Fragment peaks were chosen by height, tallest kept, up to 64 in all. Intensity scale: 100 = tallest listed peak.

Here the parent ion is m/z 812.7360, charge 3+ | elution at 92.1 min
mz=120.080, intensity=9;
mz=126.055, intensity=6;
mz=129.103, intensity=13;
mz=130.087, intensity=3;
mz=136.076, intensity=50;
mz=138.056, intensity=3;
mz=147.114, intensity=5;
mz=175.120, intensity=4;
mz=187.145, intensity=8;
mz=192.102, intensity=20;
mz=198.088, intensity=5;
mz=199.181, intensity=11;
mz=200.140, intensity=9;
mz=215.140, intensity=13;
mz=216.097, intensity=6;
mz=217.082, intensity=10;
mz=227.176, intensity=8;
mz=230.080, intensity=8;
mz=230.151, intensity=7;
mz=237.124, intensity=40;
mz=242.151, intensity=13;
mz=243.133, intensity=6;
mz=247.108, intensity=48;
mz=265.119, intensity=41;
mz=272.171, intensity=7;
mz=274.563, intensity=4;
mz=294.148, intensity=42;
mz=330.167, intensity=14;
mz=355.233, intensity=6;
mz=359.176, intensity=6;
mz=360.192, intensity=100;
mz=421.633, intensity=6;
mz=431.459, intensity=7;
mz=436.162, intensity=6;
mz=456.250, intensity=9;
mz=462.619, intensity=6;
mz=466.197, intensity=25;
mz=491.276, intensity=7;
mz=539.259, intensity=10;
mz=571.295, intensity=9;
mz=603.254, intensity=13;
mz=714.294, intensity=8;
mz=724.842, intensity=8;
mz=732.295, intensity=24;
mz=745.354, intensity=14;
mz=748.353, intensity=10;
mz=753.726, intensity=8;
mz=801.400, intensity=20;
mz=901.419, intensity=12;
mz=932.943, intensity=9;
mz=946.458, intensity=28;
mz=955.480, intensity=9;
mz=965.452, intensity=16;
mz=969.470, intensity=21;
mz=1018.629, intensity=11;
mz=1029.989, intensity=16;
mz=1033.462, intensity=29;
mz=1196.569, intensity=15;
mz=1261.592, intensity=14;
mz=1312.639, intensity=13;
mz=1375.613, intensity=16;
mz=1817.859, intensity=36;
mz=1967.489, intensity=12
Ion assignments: y1 +K = 147.114 | y2 +M[+15.9949] = 294.148 | y4 +GD = 466.197 | y5 +H = 603.254 | y6 +E = 732.295 | y9 +STI = 1033.462 | y11 +DL = 1261.592 | y12 +N = 1375.613 | y14^2+ +LL = 801.400 | y16 +SE = 1817.859 | y18^2+ +LQ = 1029.989 | b2 +YT = 265.119 | y1-18 = 129.103 | y1-17 = 130.087 | y2-64 = 230.151 | y5-64 = 539.259 | y6-18 = 714.294 | y9-64 = 969.470 | b2-18 = 247.108 | b3-18 = 360.192 | a2 = 237.124 | int. TI-28 = 187.145 | int. QS-18 = 198.088 | int. IL-28 = 199.181 | int. TI = 215.140 | int. QS = 216.097 | int. SE = 217.082 | int. IL = 227.176 | int. LQ = 242.151 | int. EL = 243.133 | int. SEL = 330.167 | int. ILQ = 355.233 | immonium Y = 136.076
Candidates, best first:
1) YTILQSELLNDLSTIEHGDM[+15.9949]K (0.99)
PTMs: oxidation on M20
Chemical formula: C105H170N26O38S
Bond coverage: 12 of 20
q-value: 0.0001
Source protein: Multidrug resistance-associated protein 1 (PF3D7_0112200, Q9U0N4)
Location: 759-779
Taxon: Plasmodium falciparum
Neutral mass: 2435.186 Da

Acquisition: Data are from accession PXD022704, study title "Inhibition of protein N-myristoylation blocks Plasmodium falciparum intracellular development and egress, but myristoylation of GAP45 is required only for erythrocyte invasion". Organism of origin: Plasmodium falciparum 3D7. Sample conditions: strain: 3D7; material: schizont-stage parasites (saponin-lysed infected erythrocytes); treatment: vehicle (DMSO); time: 11 hours labelling, 34 to 45 hours post-invasion; medium: RPMI 1640 with Albumax II; extract: YnMyr-labelled proteins, neutravidin enriched. Proteins were cut into peptides with trypsin. Acquired on Q Exactive.